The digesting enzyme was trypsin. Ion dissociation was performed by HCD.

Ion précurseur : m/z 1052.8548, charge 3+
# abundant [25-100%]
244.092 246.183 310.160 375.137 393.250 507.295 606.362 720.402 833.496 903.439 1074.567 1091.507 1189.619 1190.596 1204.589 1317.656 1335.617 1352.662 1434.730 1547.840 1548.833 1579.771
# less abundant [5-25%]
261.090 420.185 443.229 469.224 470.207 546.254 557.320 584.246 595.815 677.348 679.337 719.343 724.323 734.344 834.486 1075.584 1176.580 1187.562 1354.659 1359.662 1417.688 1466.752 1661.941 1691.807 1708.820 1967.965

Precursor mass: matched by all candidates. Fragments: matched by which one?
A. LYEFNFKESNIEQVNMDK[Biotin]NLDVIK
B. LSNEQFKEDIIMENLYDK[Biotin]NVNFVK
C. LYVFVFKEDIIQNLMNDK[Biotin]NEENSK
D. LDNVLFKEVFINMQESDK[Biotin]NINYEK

B = LSNEQFKEDIIMENLYDK[Biotin]NVNFVK. Matched b and y fragment ions: 0 for A, 17 for B, 1 for C and 1 for D.

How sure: 0.90
Fragment assignments:
int. NE 244.09
y2 246.18
int. ME 261.09
int. MEN 375.14
y3 393.25
int. K[Biotin]N 469.22
int. DK[Biotin] 470.21
y4 507.30
b9^2+ 546.25
int. DK[Biotin]N 584.25
y5 606.36
b6 719.34
y6 720.40
y7 1074.57
b9 1091.51
b10-17 1187.56
y8 1189.62
b10 1204.59
b11 1317.66
y9-17 1335.62
y9 1352.66
y11 1579.77
b14 1691.81
y12 1708.82
b16 1967.97